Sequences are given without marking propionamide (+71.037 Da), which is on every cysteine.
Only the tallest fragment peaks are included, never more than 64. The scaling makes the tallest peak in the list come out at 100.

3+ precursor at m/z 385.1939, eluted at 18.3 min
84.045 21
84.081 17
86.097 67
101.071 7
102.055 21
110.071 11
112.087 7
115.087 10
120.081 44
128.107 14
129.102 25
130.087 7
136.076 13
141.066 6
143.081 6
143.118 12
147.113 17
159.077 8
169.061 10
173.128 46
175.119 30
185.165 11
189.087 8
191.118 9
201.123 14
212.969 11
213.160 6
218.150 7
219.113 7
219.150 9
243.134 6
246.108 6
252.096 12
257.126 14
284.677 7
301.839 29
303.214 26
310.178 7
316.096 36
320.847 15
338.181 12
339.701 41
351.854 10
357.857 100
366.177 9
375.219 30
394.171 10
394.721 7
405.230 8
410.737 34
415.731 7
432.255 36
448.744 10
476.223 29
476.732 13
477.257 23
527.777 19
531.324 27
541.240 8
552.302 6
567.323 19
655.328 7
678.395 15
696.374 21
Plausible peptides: {"EGM[+15.9949]AAFVEKR": "99%"}
Modified residues: oxidation on M3
Calculated mass: 1152.5597 Da
Explained intensity: 35%
Backbone bonds with an ion: 7 of 9
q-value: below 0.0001
Protein match: Enoyl-CoA hydratase, mitochondrial (ECHS1, Q58DM8)
Taxon: Bos taurus
Neutral mass: 1152.560 Da
Stretches of unproven order: E1-M3
Fragment assignments:
84.045	imm(E-H2O)
84.081	imm(K-NH3)
102.055	a1
112.087	imm(R-NH3)
120.081	imm(F)
159.077	a2
169.061	b2-H2O
175.119	y1
303.214	y2
316.096	b3-H2O
339.701	y5²⁺
375.219	y6²⁺
410.737	y7²⁺
432.255	y3
531.324	y4
678.395	y5

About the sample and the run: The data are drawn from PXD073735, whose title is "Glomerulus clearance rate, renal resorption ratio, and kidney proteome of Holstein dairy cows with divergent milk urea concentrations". The sample was obtained from Bos taurus. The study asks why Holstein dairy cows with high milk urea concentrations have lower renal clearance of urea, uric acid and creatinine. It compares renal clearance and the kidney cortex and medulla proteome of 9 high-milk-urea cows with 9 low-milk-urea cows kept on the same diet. Sample details: strain: German Holstein; material: kidney cortex and medulla; medium: total mixed ration, 15% crude protein. Proteolytic enzyme: trypsin. Instrument | Q Exactive HF.